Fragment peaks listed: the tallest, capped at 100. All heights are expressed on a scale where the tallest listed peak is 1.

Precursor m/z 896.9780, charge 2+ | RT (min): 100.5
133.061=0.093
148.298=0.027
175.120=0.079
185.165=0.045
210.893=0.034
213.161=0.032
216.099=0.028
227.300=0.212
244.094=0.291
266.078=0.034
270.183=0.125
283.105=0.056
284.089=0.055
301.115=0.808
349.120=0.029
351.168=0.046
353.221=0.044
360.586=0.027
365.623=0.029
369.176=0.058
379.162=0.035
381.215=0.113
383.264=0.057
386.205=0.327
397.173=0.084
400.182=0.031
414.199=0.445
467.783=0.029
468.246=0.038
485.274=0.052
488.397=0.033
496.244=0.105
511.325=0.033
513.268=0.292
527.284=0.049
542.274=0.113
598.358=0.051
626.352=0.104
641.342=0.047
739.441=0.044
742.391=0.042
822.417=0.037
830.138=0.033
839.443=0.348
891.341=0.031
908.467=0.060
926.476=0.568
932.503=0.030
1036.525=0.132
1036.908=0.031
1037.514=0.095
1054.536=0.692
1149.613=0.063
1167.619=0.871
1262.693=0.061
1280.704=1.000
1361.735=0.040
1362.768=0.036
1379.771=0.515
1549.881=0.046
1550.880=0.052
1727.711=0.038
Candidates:
1. DQGLVILQSPTVGYFR | probable
Molecular formula: C82H129N21O24; Bonds covered: 12 of 15; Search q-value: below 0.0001; Peptide ends: one end was not made by the enzyme; Stretches of unproven order: D1-Q2, G13-F15
Peak identities: 175.12 y(1); 542.27 y(4); 641.34 y(5); 742.39 y(6); 839.44 y(7); 926.48 y(8); 1054.54 y(9); 1167.62 y(10); 1280.70 y(11); 1379.77 y(12); 1549.88 y(14); 244.09 b(2); 301.12 b(3); 414.20 b(4); 513.27 b(5); 626.35 b(6); 739.44 b(7); 822.42 y(7)-NH3; 908.47 y(8)-H2O; 1036.53 y(9)-H2O; 1037.51 y(9)-NH3; 1149.61 y(10)-H2O; 1262.69 y(11)-H2O; 283.11 b(3)-H2O; 284.09 b(3)-NH3; 397.17 b(4)-NH3; 496.24 b(5)-NH3; 216.10 a(2); 386.21 a(4); 485.27 a(5); 598.36 a(6); 185.17 internal LV-CO; 213.16 internal LV; 270.18 internal GLV; 383.26 internal GLVI; 1550.88 y(14) 13C

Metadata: Taxonomy: Arabidopsis thaliana. Sample conditions: strain: Col-0; material: seedlings, 7-day-old; extract: streptavidin pull-down of biotinylated proteins, on-bead trypsin digest. Protein cleavage by trypsin. Acquisition: HCD on Orbitrap Exploris 480.